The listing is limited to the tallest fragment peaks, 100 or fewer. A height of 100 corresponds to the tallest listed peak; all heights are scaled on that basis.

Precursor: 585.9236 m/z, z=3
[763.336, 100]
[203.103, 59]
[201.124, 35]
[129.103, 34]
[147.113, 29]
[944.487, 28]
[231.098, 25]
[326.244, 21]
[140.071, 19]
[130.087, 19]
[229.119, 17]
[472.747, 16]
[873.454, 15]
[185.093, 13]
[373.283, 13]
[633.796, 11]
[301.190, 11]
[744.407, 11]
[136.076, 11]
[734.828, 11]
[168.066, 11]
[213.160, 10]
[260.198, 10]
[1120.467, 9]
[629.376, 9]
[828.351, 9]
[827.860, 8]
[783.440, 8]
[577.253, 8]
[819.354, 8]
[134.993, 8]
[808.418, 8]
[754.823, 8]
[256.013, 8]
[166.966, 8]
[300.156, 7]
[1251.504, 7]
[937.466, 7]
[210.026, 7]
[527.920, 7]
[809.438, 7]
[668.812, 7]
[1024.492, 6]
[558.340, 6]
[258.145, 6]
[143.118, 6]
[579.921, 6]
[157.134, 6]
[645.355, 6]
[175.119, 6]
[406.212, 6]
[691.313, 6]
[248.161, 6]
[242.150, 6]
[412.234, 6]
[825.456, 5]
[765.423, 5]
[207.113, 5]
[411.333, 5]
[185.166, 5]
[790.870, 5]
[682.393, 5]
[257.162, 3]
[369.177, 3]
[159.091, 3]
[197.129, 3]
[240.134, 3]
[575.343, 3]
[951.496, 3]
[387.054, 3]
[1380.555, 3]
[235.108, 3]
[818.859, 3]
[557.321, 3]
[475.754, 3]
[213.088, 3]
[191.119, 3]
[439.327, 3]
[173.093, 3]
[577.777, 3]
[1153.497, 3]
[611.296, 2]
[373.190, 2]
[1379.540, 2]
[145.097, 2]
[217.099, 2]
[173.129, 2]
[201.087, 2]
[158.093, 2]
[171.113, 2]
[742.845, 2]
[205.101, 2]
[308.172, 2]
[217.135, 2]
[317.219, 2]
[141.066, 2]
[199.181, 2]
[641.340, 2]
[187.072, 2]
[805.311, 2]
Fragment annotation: y1+ +K at 147.113 | y9+ at 1153.497 | y9++ at 577.253 | y10++ +L at 633.796 | y11++ +D at 691.313 | y12++ +S at 734.828 | y13++ +G at 763.336 | y14++ +E at 827.860 | b2+ +TE at 231.098 | y1-H2O+ at 129.103 | y1-NH3+ at 130.087 | y2-H2O+ at 258.145 | y13-NH3++ at 754.823 | y14-H2O++ at 818.859 | b2-H2O+ at 213.088 | a2+ at 203.103 | prec-H2O+++ at 579.921
Leading candidate: TEGSDLC(cam)DRVSEMQ(deam)K
Conf.: 50%
Next best: something unlisted (50%)
Observed mass: 1754.749 Da

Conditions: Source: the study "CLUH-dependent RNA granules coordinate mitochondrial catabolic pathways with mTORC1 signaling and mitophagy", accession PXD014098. Sampled organism(s): Mus musculus. Sample details: material: primary hepatocytes; genotype: liver-specific Cluh knockout. Digestion of the proteins employed trypsin. The fragmentation method was HCD, and the measurements were made on Q Exactive.